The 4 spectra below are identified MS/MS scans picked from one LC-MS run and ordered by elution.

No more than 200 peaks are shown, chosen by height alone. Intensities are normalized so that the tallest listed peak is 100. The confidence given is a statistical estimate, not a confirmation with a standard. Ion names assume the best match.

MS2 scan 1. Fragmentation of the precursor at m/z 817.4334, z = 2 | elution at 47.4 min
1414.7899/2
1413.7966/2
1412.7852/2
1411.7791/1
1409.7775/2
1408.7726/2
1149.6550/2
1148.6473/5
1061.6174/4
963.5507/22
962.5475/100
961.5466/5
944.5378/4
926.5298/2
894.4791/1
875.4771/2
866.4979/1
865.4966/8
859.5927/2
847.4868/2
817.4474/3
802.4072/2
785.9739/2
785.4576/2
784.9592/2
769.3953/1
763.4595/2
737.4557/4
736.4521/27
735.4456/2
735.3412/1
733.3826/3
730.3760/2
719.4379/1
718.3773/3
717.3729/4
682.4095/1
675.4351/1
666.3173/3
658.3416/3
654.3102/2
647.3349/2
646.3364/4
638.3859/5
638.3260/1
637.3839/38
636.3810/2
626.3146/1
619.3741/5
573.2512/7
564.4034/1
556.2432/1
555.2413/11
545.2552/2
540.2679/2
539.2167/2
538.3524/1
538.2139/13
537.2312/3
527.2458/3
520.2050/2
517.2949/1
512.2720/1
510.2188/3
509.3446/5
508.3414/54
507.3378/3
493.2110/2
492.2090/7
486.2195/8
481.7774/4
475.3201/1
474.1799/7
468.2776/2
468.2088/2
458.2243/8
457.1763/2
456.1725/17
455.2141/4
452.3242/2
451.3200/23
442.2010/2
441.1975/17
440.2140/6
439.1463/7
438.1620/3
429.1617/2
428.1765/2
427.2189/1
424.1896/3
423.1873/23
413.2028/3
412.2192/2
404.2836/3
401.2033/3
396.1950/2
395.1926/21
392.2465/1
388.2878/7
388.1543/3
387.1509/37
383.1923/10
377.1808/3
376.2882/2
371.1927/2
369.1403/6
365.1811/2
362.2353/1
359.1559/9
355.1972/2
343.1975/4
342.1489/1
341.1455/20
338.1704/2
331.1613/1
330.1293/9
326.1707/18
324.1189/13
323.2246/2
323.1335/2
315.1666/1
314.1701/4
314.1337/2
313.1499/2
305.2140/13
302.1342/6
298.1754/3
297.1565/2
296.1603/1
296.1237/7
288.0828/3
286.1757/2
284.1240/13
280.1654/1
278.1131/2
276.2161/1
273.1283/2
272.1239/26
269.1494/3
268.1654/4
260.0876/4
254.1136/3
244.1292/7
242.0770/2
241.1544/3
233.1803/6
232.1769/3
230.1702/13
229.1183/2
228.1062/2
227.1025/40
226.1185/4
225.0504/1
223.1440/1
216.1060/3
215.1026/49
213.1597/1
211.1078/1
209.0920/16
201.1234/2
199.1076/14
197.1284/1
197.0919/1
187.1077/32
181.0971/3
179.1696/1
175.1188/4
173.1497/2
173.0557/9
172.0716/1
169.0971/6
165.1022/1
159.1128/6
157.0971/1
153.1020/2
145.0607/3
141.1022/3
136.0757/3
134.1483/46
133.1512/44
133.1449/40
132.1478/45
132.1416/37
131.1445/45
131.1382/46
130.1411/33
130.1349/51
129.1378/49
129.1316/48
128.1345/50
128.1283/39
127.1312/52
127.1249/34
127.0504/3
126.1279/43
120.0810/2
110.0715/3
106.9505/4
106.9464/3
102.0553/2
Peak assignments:
y1 451.3200
y2 508.3414
y3 637.3839
y4 736.4521
y5 865.4966
y6 962.5475
y6++ 481.7774
y7 1061.6174
y8 1148.6473
b2 173.0557
b3 272.1239
b4 387.1509
b5 486.2195
b6 573.2512
y3-H2O 619.3741
y5-H2O 847.4868
y6-H2O 944.5378
b3-H2O 254.1136
b4-H2O 369.1403
b5-H2O 468.2088
b6-H2O 555.2413
b7-H2O 654.3102
a2 145.0607
a3 244.1292
a4 359.1559
a5 458.2243
a6 545.2552
int(VS-CO) 159.1128
int(VS-H2O) 169.0971
int(VS) 187.1077
int(VP) 197.1284
int(PE-CO) 199.1076
int(EV-CO) 201.1234
int(PE-H2O) 209.0920
int(EV-H2O) 211.1078
int(DV) 215.1026
int(PE) 227.1025
int(EV) 229.1183
int(VSV-H2O) 268.1654
int(DVS-H2O) 284.1240
int(VSV) 286.1757
int(DVS) 302.1342
int(VDV) 314.1701
int(VPE) 326.1707
int(DVD) 330.1293
int(VDVS) 401.2033
int(SVPE) 413.2028
int(PEVE) 455.2141
E immonium 102.0553
tag ion 305.2140
tag reporter 126.1279
tag reporter 127.1249
tag reporter 127.1312
tag reporter 128.1283
tag reporter 128.1345
tag reporter 129.1316
tag reporter 129.1378
tag reporter 130.1349
tag reporter 130.1411
tag reporter 131.1382
tag reporter 131.1445
tag reporter 132.1416
tag reporter 132.1478
tag reporter 133.1449
tag reporter 133.1512
tag reporter 134.1483
int(DV) M+1 216.1060
int(PE) M+1 228.1062
b3 M+1 273.1283
b4 M+1 388.1543
y1 M+1 452.3242
y2 M+1 509.3446
b6-H2O M+1 556.2432
y3 M+1 638.3859
y4 M+1 737.4557
y5 M+1 866.4979
y6 M+1 963.5507
y8 M+1 1149.6550
Proposed sequence: GDVDVSVPEVEGK(tmtpro) - 99%

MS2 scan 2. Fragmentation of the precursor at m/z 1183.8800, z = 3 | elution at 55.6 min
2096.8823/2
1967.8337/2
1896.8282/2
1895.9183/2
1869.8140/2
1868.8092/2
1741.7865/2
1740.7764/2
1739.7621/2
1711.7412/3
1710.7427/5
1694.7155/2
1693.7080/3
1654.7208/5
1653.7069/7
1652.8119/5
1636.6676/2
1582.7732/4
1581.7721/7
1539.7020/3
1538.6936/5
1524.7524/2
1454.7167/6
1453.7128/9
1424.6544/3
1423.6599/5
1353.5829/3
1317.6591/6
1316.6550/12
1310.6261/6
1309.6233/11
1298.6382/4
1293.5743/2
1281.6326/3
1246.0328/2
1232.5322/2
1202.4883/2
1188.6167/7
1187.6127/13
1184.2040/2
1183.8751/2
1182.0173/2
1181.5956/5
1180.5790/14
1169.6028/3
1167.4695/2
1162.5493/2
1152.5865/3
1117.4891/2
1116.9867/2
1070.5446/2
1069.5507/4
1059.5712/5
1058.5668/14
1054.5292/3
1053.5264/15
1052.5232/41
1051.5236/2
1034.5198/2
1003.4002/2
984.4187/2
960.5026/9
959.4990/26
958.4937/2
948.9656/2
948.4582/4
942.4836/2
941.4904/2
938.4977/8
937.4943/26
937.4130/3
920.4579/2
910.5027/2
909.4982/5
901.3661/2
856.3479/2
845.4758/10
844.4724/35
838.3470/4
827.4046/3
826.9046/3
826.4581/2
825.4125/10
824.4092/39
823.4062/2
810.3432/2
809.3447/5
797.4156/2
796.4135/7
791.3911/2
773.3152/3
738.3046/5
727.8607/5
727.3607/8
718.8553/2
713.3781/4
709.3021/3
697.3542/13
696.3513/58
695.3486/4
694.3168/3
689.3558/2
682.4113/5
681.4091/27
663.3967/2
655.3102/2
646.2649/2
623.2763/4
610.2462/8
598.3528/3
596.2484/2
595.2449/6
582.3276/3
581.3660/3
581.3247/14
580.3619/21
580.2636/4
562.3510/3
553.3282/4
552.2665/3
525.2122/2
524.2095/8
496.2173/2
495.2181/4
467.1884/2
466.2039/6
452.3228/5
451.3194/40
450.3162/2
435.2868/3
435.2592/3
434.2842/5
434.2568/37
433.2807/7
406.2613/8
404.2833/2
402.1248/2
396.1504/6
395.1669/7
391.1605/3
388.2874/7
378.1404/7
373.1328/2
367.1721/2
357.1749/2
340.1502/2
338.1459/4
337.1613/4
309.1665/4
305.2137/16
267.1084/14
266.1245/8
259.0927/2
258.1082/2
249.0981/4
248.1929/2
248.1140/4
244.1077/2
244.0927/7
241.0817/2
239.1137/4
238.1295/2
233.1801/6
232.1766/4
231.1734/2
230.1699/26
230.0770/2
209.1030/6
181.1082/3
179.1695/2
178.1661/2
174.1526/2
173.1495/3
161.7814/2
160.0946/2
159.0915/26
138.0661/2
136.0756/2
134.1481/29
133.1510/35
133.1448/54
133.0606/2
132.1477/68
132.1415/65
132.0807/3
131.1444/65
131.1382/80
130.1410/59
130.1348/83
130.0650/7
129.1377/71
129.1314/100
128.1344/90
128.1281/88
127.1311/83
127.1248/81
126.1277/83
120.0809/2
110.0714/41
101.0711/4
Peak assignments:
y1 451.3194
y2 580.3619
y3 681.4091
y4 844.4724
y5 959.4990
y6 1058.5668
y7 1187.6127
y8 1316.6550
y9 1453.7128
y9++ 727.3607
y10 1524.7524
y11 1581.7721
y11++ 791.3911
y12 1652.8119
y12++ 826.9046
y14 1895.9183
y14++ 948.4582
b1 434.2568
b2 581.3247
b3 696.3513
b4 824.4092
b5 937.4943
b6 1052.5232
b7 1180.5790
b8 1309.6233
b9 1423.6599
b10 1538.6936
b11 1653.7069
b12 1710.7427
b13 1896.8282
b17++ 1116.9867
b19++ 1246.0328
y2-H2O 562.3510
y3-H2O 663.3967
y4-H2O 826.4581
y5-H2O 941.4904
y7-H2O 1169.6028
y8-H2O 1298.6382
b6-H2O 1034.5198
b12-NH3 1693.7080
a1 406.2613
a2 553.3282
a4 796.4135
a5 909.4982
a7 1152.5865
a8 1281.6326
int(AH-CO) 181.1082
int(AH) 209.1030
int(ND) 230.0770
int(HE-CO) 239.1137
int(EE-H2O) 241.0817
int(DQ) 244.0927
int(GW) 244.1077
int(HE-H2O) 249.0981
int(QE) 258.1082
int(EE) 259.0927
int(GAH) 266.1245
int(HE) 267.1084
int(AGAH) 337.1613
int(AHE) 338.1459
int(DQL) 357.1749
int(DQE) 373.1328
int(HEE-H2O) 378.1404
int(FDQ) 391.1605
int(GAHE) 395.1669
int(HEE) 396.1504
int(NDDG) 402.1248
int(AHEE) 467.1884
int(HEEV) 495.2181
Q immonium 101.0711
H immonium 110.0714
F immonium 120.0809
Y immonium 136.0756
W immonium 159.0915
tag ion 305.2137
tag reporter 126.1277
tag reporter 127.1248
tag reporter 127.1311
tag reporter 128.1281
tag reporter 128.1344
tag reporter 129.1314
tag reporter 129.1377
tag reporter 130.1348
tag reporter 130.1410
tag reporter 131.1382
tag reporter 131.1444
tag reporter 132.1415
tag reporter 132.1477
tag reporter 133.1448
tag reporter 133.1510
tag reporter 134.1481
W immonium M+1 160.0946
b1 M+1 435.2592
y1 M+1 452.3228
int(HEEV) M+1 496.2173
y2 M+1 581.3660
b2 M+1 582.3276
y3 M+1 682.4113
b3 M+1 697.3542
y9++ M+1 727.8607
a4 M+1 797.4156
b4 M+1 825.4125
y12++ M+1 827.4046
y4 M+1 845.4758
a5 M+1 910.5027
b5 M+1 938.4977
y14++ M+1 948.9656
y5 M+1 960.5026
b6 M+1 1053.5264
b6 M+2 1054.5292
y6 M+1 1059.5712
b17++ M+1 1117.4891
y7 M+1 1188.6167
b8 M+1 1310.6261
y8 M+1 1317.6591
b9 M+1 1424.6544
y9 M+1 1454.7167
b10 M+1 1539.7020
y11 M+1 1582.7732
b11 M+1 1654.7208
b12-NH3 M+1 1694.7155
b12 M+1 1711.7412
Proposed sequence: (tmtpro)-EFDQLDQENDDGWAGAHEEVDYTEK(tmtpro) isolated at M+1 - 99%

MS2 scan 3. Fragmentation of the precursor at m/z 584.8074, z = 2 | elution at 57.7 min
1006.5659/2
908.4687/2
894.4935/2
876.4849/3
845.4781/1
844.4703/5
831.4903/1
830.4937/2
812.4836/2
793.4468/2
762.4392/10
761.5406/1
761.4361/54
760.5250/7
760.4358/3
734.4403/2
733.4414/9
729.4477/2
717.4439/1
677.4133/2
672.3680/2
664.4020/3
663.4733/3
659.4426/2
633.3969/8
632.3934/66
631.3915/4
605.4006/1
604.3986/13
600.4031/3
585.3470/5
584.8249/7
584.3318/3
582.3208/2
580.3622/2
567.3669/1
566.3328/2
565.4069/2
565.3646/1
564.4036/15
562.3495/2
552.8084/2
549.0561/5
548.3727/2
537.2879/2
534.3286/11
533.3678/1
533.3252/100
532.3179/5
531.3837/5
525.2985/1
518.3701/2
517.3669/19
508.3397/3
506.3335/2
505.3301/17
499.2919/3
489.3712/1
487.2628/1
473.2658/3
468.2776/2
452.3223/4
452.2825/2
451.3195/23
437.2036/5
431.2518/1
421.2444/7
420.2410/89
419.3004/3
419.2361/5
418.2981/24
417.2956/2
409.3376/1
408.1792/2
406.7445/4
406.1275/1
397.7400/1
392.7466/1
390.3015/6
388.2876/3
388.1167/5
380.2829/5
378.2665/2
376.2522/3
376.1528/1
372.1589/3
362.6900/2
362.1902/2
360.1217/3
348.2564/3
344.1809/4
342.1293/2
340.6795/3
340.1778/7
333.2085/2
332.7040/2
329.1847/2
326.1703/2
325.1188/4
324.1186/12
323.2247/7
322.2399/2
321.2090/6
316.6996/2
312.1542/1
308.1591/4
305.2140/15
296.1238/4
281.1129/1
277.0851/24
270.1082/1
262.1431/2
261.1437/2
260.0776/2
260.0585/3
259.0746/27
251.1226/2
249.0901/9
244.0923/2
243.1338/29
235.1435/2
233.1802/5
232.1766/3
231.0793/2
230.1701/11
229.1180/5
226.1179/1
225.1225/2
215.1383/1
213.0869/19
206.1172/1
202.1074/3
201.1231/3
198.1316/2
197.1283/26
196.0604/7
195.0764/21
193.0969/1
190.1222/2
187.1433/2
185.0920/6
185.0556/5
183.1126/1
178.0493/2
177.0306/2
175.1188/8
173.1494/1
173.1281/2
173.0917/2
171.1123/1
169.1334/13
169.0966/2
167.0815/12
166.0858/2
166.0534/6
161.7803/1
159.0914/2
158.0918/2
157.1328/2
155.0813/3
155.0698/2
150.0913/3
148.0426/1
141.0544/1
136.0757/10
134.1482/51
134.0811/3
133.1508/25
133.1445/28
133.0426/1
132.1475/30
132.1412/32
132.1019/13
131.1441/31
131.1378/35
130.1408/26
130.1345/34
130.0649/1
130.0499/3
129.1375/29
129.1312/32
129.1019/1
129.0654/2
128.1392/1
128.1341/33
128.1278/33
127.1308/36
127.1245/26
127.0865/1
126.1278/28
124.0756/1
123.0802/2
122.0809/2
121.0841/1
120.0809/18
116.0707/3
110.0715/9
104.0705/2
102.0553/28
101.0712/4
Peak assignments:
y2 261.1437
y3 408.1792
b1 420.2410
b2 533.3252
b3 632.3934
b4 761.4361
b5 908.4687
y2-H2O 243.1338
y3-CH4SO 344.1809
b5-CH4SO 844.4703
a2 505.3301
a3 604.3986
a4 733.4414
precursor-CH4SO++ 552.8084
int(VEM(ox)) 376.1528
int(EM(ox)E-H2O) 388.1167
int(EM(ox)E) 406.1275
E immonium 102.0553
tag ion 305.2140
tag reporter 126.1278
tag reporter 127.1245
tag reporter 127.1308
tag reporter 128.1278
tag reporter 128.1341
tag reporter 128.1392
tag reporter 129.1312
tag reporter 129.1375
tag reporter 130.1345
tag reporter 130.1408
tag reporter 131.1378
tag reporter 131.1441
tag reporter 132.1412
tag reporter 132.1475
tag reporter 133.1445
tag reporter 133.1508
tag reporter 134.1482
b1 M+1 421.2444
a2 M+1 506.3335
b2 M+1 534.3286
a3 M+1 605.4006
b3 M+1 633.3969
a4 M+1 734.4403
b4 M+1 762.4392
b5-CH4SO M+1 845.4781
Proposed sequence: (tmtpro)-DIVEM(ox)EL - 95%

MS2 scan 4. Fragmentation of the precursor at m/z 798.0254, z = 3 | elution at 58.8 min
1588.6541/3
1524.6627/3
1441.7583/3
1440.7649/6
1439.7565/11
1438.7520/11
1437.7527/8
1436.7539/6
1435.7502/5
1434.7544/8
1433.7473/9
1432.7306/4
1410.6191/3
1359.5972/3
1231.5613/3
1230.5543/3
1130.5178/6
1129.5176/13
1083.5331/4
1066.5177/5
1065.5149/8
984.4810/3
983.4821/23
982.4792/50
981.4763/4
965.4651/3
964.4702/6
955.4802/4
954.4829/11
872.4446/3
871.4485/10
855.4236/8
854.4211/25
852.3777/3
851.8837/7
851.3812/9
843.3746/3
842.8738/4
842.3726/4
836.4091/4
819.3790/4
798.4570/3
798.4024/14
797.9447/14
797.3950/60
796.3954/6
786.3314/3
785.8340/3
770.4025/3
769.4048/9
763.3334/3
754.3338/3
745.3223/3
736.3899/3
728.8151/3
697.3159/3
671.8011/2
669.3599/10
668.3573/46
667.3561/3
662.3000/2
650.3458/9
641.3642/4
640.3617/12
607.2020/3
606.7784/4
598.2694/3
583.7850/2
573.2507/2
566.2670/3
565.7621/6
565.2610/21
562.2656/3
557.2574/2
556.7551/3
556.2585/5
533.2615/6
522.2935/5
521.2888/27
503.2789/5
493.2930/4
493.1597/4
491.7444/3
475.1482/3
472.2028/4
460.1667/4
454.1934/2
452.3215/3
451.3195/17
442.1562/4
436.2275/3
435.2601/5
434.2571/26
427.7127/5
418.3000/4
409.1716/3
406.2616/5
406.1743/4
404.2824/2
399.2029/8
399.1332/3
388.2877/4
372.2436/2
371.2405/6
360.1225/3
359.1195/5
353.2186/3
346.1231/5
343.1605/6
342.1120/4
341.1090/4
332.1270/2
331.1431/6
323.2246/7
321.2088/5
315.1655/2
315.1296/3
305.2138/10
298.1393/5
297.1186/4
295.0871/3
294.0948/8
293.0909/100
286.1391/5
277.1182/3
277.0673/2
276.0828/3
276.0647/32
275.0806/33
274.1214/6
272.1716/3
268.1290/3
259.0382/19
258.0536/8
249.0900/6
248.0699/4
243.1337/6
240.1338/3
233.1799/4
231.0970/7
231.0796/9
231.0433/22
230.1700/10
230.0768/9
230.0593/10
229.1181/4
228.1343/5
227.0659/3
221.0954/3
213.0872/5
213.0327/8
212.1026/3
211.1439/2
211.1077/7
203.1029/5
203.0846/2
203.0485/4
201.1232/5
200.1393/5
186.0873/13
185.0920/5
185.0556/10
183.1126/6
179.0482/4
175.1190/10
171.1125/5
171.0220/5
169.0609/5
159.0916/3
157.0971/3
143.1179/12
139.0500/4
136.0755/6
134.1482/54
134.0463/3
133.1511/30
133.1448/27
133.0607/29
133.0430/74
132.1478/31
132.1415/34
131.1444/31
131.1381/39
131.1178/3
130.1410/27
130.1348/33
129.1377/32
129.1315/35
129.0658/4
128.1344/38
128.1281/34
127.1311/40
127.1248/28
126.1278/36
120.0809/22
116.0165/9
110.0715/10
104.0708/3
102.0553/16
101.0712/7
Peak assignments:
y2 293.0909
y3 406.1743
y5 562.2656
b1 434.2571
b2 521.2888
b3 668.3573
b5 854.4211
b6 982.4792
b7 1129.5176
b8 1230.5543
b9 1359.5972
y2-H2O 275.0806
y2-NH3 276.0647
b2-H2O 503.2789
b3-H2O 650.3458
b5-H2O 836.4091
b6-H2O 964.4702
b7-CH4SO 1065.5149
a1 406.2616
a2 493.2930
a3 640.3617
a6 954.4829
int(EVG-H2O) 268.1290
int(EVG) 286.1391
int(EGQ-H2O) 297.1186
int(EGQ) 315.1296
int(GIC(cam)) 331.1431
int(EDN-H2O) 341.1090
int(DNI) 343.1605
int(TED) 346.1231
int(EDN) 359.1195
int(TEDN) 460.1667
int(EDNI) 472.2028
int(M(ox)TED) 493.1597
Q immonium 101.0712
E immonium 102.0553
F immonium 120.0809
C(cam) immonium 133.0430
tag ion 305.2138
tag reporter 126.1278
tag reporter 127.1248
tag reporter 127.1311
tag reporter 128.1281
tag reporter 128.1344
tag reporter 129.1315
tag reporter 129.1377
tag reporter 130.1348
tag reporter 130.1410
tag reporter 131.1381
tag reporter 131.1444
tag reporter 132.1415
tag reporter 132.1478
tag reporter 133.1448
tag reporter 133.1511
tag reporter 134.1482
y2-H2O M+1 276.0828
y2-NH3 M+1 277.0673
y2 M+1 294.0948
b1 M+1 435.2601
b2 M+1 522.2935
a3 M+1 641.3642
b3 M+1 669.3599
b5 M+1 855.4236
a6 M+1 955.4802
b6-H2O M+1 965.4651
b6 M+1 983.4821
b6 M+2 984.4810
b7-CH4SO M+1 1066.5177
b7 M+1 1130.5178
b8 M+1 1231.5613
Proposed sequence: (tmtpro)-ESFEGQM(ox)TEDNIEVGIC(cam)N - 99%

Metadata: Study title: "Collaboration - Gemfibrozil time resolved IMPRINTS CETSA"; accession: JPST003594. This one is from Homo sapiens. Time-resolved IMPRINTS-CETSA (thermal shift proteomics) study of PC3 prostate cancer cells treated with 1 mM gemfibrozil, to find proteins whose thermal stability changes over time after treatment. DMSO control and four treatment times (30 min, 2 h, 6 h, 12 h) in three biological replicates were TMT16-multiplexed per heating temperature and fractionated before LC-MS. Sample details: strain: PC3; fraction: 17. Digestion of the proteins employed trypsin. Instrument and fragmentation method: Q Exactive, HCD.